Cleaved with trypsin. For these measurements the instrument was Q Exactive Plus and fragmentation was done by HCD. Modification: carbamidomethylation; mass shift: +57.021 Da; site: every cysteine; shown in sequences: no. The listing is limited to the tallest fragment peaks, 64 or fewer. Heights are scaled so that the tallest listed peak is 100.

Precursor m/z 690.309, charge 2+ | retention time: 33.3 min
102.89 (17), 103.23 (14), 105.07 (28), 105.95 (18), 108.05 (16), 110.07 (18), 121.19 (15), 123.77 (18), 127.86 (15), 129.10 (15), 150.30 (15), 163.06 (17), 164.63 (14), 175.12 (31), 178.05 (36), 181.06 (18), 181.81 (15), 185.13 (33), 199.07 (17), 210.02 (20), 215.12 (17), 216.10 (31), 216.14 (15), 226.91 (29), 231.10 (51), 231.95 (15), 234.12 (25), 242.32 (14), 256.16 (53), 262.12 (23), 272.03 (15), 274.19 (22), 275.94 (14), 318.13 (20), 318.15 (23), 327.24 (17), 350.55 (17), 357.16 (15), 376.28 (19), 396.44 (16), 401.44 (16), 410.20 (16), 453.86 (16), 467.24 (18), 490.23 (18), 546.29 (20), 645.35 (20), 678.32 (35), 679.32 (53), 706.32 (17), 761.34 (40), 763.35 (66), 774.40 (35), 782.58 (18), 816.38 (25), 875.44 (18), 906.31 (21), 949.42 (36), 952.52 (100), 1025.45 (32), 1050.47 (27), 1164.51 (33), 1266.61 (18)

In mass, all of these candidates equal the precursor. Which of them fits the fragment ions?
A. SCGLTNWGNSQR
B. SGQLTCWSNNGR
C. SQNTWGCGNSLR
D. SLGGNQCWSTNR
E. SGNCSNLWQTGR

Pick C, SQNTWGCGNSLR. The matched b and y ions number 1 for A, 1 for B, 8 for C, 1 for D and 1 for E.

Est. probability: 99%
Annotated peaks: 175.12: y1 +R; 546.29: y5; 706.32: y6 +C; 763.35: y7 +G; 949.42: y8 +W; 1050.47: y9 +T; 1164.51: y10 +N; 216.10: b2 +SQ; 199.07: b2-NH3